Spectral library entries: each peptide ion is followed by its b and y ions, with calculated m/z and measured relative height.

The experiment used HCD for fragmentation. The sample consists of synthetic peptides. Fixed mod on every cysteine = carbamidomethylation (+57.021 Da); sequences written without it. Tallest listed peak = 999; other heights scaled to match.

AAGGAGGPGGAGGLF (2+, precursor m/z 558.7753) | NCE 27
143.0815 36 b2
166.0863 999 y1
200.1030 12 b3
257.1244 56 b4
279.1703 141 y2
328.1616 64 b5
336.1918 16 y3
385.1830 37 b6
393.2133 28 y4
442.2045 43 b7
521.2719 22 y6
653.3002 70 b10
675.3461 101 y8
724.3373 94 b11
732.3675 62 y9
781.3588 54 b12
789.3890 54 y10
838.3802 605 b13
860.4261 24 y11
951.4643 320 b14
974.4690 9 y13

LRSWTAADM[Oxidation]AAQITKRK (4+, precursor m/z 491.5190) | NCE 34
147.1128 376 y1
266.6819 21 y4^2
270.1924 104 b2
272.1555 58 b4^2
303.2139 168 y2
322.6794 85 b5^2
323.2239 16 y5^2
357.2245 130 b3
358.1979 85 b6^2
387.2532 86 y6^2
393.2168 83 y10^3
393.7165 24 b7^2
416.8958 60 y11^3
422.7718 356 y7^2
431.3089 136 y3
451.2299 34 b8^2
458.2903 740 y8^2
531.8080 648 y9^2
532.3566 384 y4
543.3038 553 b4
589.3215 999 y10^2
624.8401 878 y11^2
644.3515 732 b5
660.3586 353 y12^2
710.8824 40 y13^2
715.3886 693 b6
773.4992 428 y6
786.4257 136 b7
844.5363 280 y7
901.4526 106 b8
915.5734 244 y8

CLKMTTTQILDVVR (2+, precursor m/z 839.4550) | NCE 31
175.1190 204 y1
274.1220 446 b2
274.1874 63 y2
373.2558 231 y3
402.2169 209 b3
488.2827 118 y4
533.2574 399 b4
601.3668 152 y5
634.3051 125 b5
653.3307 16 b11^2
702.8976 689 y12^2
714.4509 123 y6
735.3528 51 b6
759.4396 59 y13^2
836.4005 48 b7
842.5094 159 y7
943.5571 322 y8
964.4590 47 b8
1044.6047 485 y9
1077.5431 26 b9
1145.6525 999 y10
1276.6930 984 y11
1305.6542 56 b11
1404.7880 306 y12

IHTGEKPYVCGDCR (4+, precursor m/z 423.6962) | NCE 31
175.1190 202 y1
225.5919 15 y3^2
251.1503 492 b2
334.1180 64 y5^2
335.1496 999 y2
352.1979 81 b3
382.2085 41 b7^2
409.2194 40 b4
450.1765 166 y3
463.7402 313 b8^2
507.1980 586 y4
513.2744 145 b9^2
538.2620 69 b5
666.3569 72 b6
667.2286 243 y5
679.3139 18 b12^2
926.4730 31 b8

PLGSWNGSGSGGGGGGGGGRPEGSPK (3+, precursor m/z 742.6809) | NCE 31
147.1128 200 y1
211.1441 422 b2
244.1656 520 y2
268.1656 311 b3
331.1976 100 y3
355.1976 257 b4
388.2191 132 y4
499.7543 93 y11^2
528.2651 82 y12^2
541.2769 70 b5
556.7758 121 y13^2
585.2865 131 y14^2
613.7972 98 y15^2
614.3144 189 y6
642.3080 291 y16^2
655.3198 105 b6
685.8240 183 y17^2
712.3413 48 b7
714.3347 499 y18^2
757.8508 281 y19^2
786.3615 958 y20^2
843.3829 633 y21^2
936.4226 306 y22^2
941.4799 109 y10
979.9386 187 y23^2
991.9386 126 b24^2
998.5014 153 y11
1000.4483 168 b11
1008.4493 999 y24^2
1055.5228 89 y12
1064.9913 233 y25^2
1169.5658 76 y14
1283.6086 94 y16

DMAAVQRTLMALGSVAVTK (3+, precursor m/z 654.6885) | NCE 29
147.1128 134 y1
247.0747 416 b2
248.1605 132 y2
318.1118 340 b3
347.2289 66 y3
386.6922 58 b7^2
387.7396 59 y8^2
389.1489 215 b4
418.2660 96 y4
437.2160 122 b8^2
488.2173 84 b5
488.7784 27 y10^2
493.7580 169 b9^2
517.3344 41 y5
559.2783 184 b10^2
594.7968 207 b11^2
604.3665 144 y6
661.3879 999 y7
772.3770 37 b7
774.4720 347 y8
787.4584 489 y15^2
822.9769 642 y16^2
845.5091 265 y9
858.4955 893 y17^2
873.4247 115 b8
976.5496 205 y10
986.5088 203 b9
1117.5493 50 b10
1188.5864 139 b11

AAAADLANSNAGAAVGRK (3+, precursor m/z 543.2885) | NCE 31
143.0815 720 b2
147.1128 151 y1
214.1186 377 b3
285.1557 94 b4
360.2354 153 y3
400.1827 98 b5
422.2434 53 y9^2
459.3038 75 y4
465.7594 81 y10^2
513.2667 46 b6
522.7809 284 y11^2
530.3409 110 y5
558.2994 781 y12^2
614.8415 525 y13^2
658.3995 159 y7
672.3549 994 y14^2
707.8735 797 y15^2
729.4366 125 y8
743.3920 999 y16^2
778.9106 92 y17^2
843.4796 162 y9
930.5115 144 y10
1044.5544 151 y11
1115.5916 100 y12

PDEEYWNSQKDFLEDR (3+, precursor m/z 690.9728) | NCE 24
175.1190 87 y1
213.0870 308 b2
290.1459 141 y2
342.1296 143 b3
461.7351 79 y7^2
471.1722 158 b4
532.2725 31 y4
569.2804 107 y9^2
626.3018 141 y10^2
634.2355 108 b5
679.3409 98 y5
696.7888 117 b11^2
719.3415 257 y11^2
794.3679 193 y6
800.8732 469 y12^2
820.3148 73 b6
865.3945 390 y13^2
891.3863 23 b14^2
922.4629 94 y7
929.9158 809 y14^2
948.8998 38 b15^2
987.4292 999 y15^2
1137.5535 68 y9

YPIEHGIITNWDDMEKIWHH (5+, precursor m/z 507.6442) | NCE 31
156.0768 999 y1
261.1234 57 b2
293.1357 94 y2
296.6532 23 y4^2
320.6581 22 b5^2
349.1689 38 b6^2
360.7007 40 y5^2
374.2074 33 b3
405.7109 70 b7^2
425.2219 39 y6^2
462.2529 49 b8^2
479.2150 149 y3
490.7422 177 y7^2
512.7767 41 b9^2
548.2557 439 y8^2
569.7982 45 b10^2
592.2991 146 y4
605.7691 419 y9^2
697.3304 90 b6
698.8088 88 y10^2
720.3940 106 y5
810.4145 198 b7
849.4366 73 y6
923.4985 87 b8

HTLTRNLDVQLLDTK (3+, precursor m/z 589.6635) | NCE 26
147.1128 159 y1
239.1139 245 b2
248.1605 884 y2
305.1770 28 b5^2
363.1874 86 y3
476.2540 126 b8^2
525.7881 91 b9^2
589.8174 999 b10^2
646.3595 236 b11^2
702.9016 77 b12^2
760.4150 679 b13^2
764.9383 450 y13^2
810.9388 40 b14^2
815.4622 518 y14^2
816.4825 289 y7